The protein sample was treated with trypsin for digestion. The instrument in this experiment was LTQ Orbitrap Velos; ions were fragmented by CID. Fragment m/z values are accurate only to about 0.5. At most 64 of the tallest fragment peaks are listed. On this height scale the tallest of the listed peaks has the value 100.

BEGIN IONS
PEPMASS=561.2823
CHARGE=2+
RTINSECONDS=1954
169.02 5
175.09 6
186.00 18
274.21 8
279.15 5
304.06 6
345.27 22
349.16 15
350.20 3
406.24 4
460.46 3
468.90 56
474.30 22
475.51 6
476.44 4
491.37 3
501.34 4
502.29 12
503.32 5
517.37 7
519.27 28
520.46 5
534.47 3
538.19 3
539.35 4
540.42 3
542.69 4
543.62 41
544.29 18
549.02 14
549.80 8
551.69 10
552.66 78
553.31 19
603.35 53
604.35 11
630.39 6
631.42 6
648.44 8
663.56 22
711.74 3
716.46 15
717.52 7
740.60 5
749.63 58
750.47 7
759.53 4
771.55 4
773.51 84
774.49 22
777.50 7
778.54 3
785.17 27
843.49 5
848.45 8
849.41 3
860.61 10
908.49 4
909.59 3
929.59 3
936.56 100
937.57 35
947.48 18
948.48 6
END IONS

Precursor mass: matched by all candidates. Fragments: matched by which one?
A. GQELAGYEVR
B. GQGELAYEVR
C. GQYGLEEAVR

The answer is C. The number of matched b and y ions is 7 for A, 8 for B and 17 for C.

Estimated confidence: 99%
Peak labels:
ion	m/z
b2-NH3	169.02
y1	175.09
b2	186.00
y2	274.21
y3	345.27
b3	349.16
b3+i	350.20
b4	406.24
y8^2	468.90
y4	474.30
b5-H2O	501.34
b5-NH3	502.29
b5-NH3+i	503.32
b5	519.27
b5+i	520.46
p-H2O^2	552.66
y5	603.35
y5+i	604.35
b6-H2O	630.39
b6	648.44
y6	716.46
y6+i	717.52
y7	773.51
y7+i	774.49
b7	777.50
b7+i	778.54
b8	848.45
b8+i	849.41
y8	936.56
y8+i	937.57
b9	947.48
b9+i	948.48